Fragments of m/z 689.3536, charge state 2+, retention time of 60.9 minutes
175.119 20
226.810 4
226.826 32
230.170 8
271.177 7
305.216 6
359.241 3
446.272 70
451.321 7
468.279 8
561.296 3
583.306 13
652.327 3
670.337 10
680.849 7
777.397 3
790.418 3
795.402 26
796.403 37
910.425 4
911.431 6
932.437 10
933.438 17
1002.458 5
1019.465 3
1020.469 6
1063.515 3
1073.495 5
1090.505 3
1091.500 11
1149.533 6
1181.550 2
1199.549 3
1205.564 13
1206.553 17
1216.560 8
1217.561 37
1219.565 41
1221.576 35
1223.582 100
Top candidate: (tmtpro)-YDSFDSALR [0.99]
Matched intensity: 32%
Bond coverage: 8 of 8
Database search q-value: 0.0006
Neutral mass: 1376.693 Da
Assignments:
* 175.12 = y1+
* 271.18 = y2-NH3+
* 305.22 = whole tag
* 359.24 = y3+
* 446.27 = y4+
* 468.28 = b1+
* 561.30 = y5+
* 583.31 = b2+
* 652.33 = b3-H2O+
* 670.34 = b3+
* 777.40 = y7-H2O+
* 795.40 = y7+
* 910.43 = y8+
* 932.44 = b5+
* 1019.47 = b6+
* 1090.51 = b7+

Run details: The enzyme used for digestion was trypsin. Recorded on Orbitrap Fusion Lumos.